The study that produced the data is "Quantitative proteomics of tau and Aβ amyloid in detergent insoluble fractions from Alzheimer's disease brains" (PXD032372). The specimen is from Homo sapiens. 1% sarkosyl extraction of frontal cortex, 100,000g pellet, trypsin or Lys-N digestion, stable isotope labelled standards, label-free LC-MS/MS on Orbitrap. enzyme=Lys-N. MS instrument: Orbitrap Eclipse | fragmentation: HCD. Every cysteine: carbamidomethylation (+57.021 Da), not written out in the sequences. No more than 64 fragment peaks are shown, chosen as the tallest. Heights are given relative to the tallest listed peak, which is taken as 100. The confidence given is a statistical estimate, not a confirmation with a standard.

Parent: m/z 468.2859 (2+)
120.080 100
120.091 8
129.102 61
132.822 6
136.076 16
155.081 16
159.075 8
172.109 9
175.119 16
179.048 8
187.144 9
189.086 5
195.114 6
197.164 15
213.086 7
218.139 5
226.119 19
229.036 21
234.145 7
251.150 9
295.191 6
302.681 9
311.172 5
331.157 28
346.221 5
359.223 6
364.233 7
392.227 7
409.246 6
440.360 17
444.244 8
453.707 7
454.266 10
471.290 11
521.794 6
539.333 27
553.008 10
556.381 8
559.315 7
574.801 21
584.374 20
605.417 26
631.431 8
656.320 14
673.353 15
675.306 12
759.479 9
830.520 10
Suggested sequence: KLHLLPGAS (fairly high, 90%)
Modifications: none
Elemental formula: C43H74N12O11
Error: -2.9 ppm
Intensity explained: 13%
Bonds covered: 4 of 8
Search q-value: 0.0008
Order not fixed by the main ion series: K1-L4, P6-G7
Matched peaks: y4 331.157, b5 605.417, b8 830.520, b7 759.479, y2-H2O 159.075, y5 444.244